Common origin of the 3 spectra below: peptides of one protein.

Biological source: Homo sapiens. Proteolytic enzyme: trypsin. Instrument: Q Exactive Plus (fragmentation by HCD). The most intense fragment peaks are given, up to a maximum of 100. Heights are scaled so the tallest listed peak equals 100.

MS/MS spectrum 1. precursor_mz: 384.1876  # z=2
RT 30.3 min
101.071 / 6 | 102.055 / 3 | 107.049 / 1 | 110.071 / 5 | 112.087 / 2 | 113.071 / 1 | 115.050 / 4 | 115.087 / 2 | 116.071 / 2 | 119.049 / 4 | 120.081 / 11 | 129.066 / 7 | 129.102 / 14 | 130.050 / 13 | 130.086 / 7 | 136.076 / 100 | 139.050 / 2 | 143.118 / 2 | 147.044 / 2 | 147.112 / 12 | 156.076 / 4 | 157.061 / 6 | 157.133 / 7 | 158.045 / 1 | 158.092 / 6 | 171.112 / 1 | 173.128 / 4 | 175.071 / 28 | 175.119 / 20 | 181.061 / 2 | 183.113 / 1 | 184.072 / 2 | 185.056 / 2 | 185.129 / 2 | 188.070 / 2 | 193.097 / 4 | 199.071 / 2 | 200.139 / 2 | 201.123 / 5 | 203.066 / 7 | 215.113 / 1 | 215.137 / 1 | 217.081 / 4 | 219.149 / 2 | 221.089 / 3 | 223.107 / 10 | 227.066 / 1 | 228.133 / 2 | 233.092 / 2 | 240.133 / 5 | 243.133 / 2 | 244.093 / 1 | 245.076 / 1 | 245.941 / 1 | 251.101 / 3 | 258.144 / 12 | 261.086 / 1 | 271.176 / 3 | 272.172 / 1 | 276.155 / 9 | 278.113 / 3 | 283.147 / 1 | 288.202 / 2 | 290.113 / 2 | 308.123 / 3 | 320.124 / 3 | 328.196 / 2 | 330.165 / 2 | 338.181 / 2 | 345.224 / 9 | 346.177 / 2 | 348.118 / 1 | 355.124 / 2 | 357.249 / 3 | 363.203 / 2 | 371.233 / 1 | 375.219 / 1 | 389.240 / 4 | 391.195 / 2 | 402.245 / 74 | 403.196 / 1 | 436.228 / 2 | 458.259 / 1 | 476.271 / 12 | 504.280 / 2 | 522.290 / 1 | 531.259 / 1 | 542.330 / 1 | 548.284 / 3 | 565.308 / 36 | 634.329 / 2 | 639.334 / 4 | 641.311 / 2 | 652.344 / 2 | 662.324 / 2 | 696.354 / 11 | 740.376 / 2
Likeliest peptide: DSYGGLR
Estimated confidence: 0.99
Assigned peaks:
y1 175.12
y2 288.20
y3 345.22
y4 402.25
y5 565.31
y6 652.34
b2 203.07
y1-NH3 158.09
y2-NH3 271.18
y3-NH3 328.20
y5-NH3 548.28
y6-H2O 634.33
b2-H2O 185.06
b3-H2O 348.12
a2 175.07
internal-GG 115.05
internal-GL-CO 143.12
internal-GL 171.11
internal-YG-CO 193.10
internal-YG 221.09
internal-SY-CO 223.11
internal-GGL 228.13
internal-SY-H2O 233.09
internal-SY 251.10
internal-YGG 278.11
internal-SYG-H2O 290.11
internal-SYG 308.12
internal-YGGL 391.20
imm. R-NH3 112.09
imm. Y 136.08

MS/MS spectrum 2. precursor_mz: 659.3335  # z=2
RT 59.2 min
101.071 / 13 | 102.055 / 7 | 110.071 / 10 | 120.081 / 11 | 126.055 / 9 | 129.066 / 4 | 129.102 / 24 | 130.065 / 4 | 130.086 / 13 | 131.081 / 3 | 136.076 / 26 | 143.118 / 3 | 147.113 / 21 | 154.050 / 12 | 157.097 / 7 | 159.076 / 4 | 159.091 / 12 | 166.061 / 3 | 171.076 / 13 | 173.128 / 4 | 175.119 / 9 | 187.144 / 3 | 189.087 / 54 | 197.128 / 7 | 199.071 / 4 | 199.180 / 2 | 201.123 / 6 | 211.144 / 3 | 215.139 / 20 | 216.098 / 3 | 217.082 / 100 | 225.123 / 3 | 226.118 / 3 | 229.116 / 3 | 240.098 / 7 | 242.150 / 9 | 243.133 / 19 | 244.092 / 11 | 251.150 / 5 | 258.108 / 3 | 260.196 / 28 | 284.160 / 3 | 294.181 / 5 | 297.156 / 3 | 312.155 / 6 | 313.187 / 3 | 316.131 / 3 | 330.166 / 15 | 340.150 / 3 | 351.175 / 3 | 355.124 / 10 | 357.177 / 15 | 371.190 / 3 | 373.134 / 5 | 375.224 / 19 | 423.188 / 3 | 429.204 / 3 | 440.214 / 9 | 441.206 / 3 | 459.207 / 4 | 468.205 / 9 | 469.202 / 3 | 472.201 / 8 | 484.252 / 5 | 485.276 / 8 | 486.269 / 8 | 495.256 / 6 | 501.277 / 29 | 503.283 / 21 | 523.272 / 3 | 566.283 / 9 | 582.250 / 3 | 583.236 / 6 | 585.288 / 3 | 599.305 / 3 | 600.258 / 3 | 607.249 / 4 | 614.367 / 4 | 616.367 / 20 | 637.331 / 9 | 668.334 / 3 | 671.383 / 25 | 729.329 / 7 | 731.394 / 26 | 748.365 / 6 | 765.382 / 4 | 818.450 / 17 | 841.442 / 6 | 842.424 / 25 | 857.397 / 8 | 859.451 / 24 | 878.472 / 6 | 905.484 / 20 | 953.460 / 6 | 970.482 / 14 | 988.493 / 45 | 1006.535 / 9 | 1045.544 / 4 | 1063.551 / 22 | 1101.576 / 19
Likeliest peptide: SEIEQDIQDLK
Estimated confidence: 0.99
Assigned peaks:
y1 147.11
y2 260.20
y3 375.22
y4 503.28
y5 616.37
y6 731.39
y7 859.45
y8 988.49
y9 1101.58
b2 217.08
b3 330.17
b4 459.21
y1-H2O 129.10
y1-NH3 130.09
y4-H2O 485.28
y7-H2O 841.44
y7-NH3 842.42
y8-H2O 970.48
b2-H2O 199.07
b3-H2O 312.16
a2 189.09
internal-DI-CO 201.12
internal-EI-CO 215.14
internal-QD-CO 216.10
internal-EI-H2O 225.12
internal-DI 229.12
internal-EQ-H2O 240.10
internal-IQ 242.15
internal-EI 243.13
internal-QD 244.09
internal-EQ 258.11
internal-EQD-H2O 355.12
internal-QDI 357.18
internal-IEQ 371.19
internal-EQD 373.13
internal-DIQD 472.20
imm. Q 101.07
imm. E 102.06
Probably co-isolated: IHPM(ox)AYQLQLQAASNFK [z=3] - b2 251.15, y2 294.18, y4 495.26, y6 637.33, y7 765.38, b7 857.40, y8 878.47, y9 1006.54

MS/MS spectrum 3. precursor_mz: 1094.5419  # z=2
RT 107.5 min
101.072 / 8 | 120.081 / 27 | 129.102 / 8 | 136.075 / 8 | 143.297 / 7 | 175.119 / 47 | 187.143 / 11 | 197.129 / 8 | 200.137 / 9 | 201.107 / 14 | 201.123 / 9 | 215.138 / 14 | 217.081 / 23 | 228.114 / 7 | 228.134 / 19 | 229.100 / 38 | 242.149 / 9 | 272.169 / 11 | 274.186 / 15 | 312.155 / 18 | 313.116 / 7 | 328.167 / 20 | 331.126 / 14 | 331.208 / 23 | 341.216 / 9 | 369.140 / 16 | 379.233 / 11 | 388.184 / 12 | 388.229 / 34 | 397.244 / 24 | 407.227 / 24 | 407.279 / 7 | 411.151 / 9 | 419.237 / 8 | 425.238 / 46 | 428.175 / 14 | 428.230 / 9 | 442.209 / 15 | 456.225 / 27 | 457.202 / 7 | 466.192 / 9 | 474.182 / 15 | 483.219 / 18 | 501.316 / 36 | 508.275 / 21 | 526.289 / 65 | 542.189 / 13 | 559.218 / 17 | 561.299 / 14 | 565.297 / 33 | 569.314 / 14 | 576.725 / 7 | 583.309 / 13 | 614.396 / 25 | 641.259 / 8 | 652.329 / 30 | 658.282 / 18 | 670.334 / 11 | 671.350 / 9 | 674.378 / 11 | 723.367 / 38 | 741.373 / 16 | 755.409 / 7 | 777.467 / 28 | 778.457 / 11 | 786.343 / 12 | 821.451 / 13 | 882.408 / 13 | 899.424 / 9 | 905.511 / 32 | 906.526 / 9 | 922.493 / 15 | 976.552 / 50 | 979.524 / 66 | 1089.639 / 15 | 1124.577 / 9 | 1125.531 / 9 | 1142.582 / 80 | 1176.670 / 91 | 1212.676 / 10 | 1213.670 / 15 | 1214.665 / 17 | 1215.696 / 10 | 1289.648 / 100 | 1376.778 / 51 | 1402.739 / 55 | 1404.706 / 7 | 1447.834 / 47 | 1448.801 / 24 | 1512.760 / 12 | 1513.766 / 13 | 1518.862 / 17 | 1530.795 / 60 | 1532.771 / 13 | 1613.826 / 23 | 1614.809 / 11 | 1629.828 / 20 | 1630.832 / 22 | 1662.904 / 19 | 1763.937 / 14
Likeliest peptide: SENPMVQLFYGTFLTEGVR
Estimated confidence: 0.99
Assigned peaks:
y1 175.12
y2 274.19
y3 331.21
y5 561.30
y6 674.38
y7 821.45
y8 922.49
y9 979.52
y10 1142.58
y11 1289.65
y12 1402.74
y13 1530.80
b2 217.08
b3 331.13
b4 428.18
b5 559.22
b6 658.28
b7 786.34
b8 899.42
y10-H2O 1124.58
y13-NH3 1513.77
b3-H2O 313.12
b4-NH3 411.15
b5-NH3 542.19
b6-NH3 641.26
b8-NH3 882.41
internal-PMV 328.17
internal-VQL 341.22
internal-NPMV 442.21
internal-PMVQ 456.23
internal-PMVQL 569.31
imm. Q 101.07
imm. F 120.08
imm. Y 136.08

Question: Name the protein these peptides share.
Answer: Ubiquitin carboxyl-terminal hydrolase 28 (USP28, Q96RU2).

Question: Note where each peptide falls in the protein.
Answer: SENPMVQLFYGTFLTEGVR (284-302), SEIEQDIQDLK (550-560), DSYGGLR (632-638).

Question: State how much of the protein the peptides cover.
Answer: 37 of 1077 residues, which is 3%.